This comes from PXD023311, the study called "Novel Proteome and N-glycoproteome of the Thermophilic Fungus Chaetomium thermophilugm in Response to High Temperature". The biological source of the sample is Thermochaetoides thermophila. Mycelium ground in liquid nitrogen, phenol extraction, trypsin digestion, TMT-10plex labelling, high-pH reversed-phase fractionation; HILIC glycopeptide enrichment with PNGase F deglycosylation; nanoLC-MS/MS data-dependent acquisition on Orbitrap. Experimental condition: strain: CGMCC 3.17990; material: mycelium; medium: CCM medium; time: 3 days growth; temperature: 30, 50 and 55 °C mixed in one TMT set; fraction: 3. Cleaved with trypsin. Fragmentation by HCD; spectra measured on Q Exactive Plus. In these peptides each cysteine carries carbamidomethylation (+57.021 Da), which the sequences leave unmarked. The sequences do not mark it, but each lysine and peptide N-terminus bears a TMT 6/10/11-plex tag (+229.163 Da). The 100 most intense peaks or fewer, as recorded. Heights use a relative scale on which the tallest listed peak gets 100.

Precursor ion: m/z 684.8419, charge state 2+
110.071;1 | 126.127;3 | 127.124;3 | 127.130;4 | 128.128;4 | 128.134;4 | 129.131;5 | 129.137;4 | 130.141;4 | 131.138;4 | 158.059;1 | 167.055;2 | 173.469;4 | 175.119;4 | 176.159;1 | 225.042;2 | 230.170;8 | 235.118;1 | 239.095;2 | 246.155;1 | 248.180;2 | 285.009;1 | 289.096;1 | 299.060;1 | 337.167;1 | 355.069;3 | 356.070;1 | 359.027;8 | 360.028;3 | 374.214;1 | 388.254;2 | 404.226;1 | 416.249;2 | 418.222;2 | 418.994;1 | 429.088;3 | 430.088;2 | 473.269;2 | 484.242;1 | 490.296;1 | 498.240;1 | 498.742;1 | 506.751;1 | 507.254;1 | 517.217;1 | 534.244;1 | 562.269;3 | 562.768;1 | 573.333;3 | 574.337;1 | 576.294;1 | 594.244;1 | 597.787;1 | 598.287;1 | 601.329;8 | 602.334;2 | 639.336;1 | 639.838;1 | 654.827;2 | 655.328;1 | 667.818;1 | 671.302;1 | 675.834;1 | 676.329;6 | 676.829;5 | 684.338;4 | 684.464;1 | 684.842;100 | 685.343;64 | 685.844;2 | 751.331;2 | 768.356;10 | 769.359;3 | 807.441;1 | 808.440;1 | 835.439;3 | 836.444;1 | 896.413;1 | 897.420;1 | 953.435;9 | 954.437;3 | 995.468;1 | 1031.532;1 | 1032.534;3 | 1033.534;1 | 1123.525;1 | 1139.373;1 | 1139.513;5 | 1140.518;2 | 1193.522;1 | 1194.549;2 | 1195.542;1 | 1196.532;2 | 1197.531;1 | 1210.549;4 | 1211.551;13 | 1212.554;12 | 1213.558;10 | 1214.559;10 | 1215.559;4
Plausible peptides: {"WGQPHCQAR": "high"}
Chemical formula: C56[13C]4H90N19[15N]O15S
Theoretical neutral mass: 1367.6720 Da
Precursor mass error: -2.0 ppm
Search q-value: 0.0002
From protein: Dipeptidyl peptidase 3 (CTHT_0009590, G0S0D1)
Fragment assignments: 110.071 = imm(H); 126.127 = tag reporter; 127.124 = tag reporter; 127.130 = tag reporter; 128.128 = tag reporter; 128.134 = tag reporter; 129.131 = tag reporter; 129.137 = tag reporter; 130.141 = tag reporter; 131.138 = tag reporter; 175.119 = y1; 230.170 = cleaved tag; 235.118 = PH internal; 246.155 = y2; 289.096 = CQ internal; 374.214 = y3; 388.254 = a1; 416.249 = b1; 418.222 = b5 2+; 473.269 = b2; 498.240 = b6 2+; 498.742 = b6 2+ isotope; 517.217 = y4-NH3; 534.244 = y4; 562.269 = b7 2+; 562.768 = b7 2+ isotope; 573.333 = a3; 574.337 = a3 isotope; 594.244 = PHCQA internal; 597.787 = b8 2+; 598.287 = b8 2+ isotope; 601.329 = b3; 602.334 = b3 isotope; 671.302 = y5; 675.834 = parent-H2O 2+; 676.329 = parent-NH3 2+; 676.829 = parent-NH3 2+ isotope; 684.842 = parent 2+; 685.343 = parent 2+ isotope; 685.844 = parent 2+ 2nd isotope; 751.331 = y6-NH3; 768.356 = y6; 769.359 = y6 isotope; 807.441 = a5; 808.440 = a5 isotope; 835.439 = b5; 836.444 = b5 isotope; 896.413 = y7; 897.420 = y7 isotope; 953.435 = y8; 954.437 = y8 isotope; 995.468 = b6; 1123.525 = b7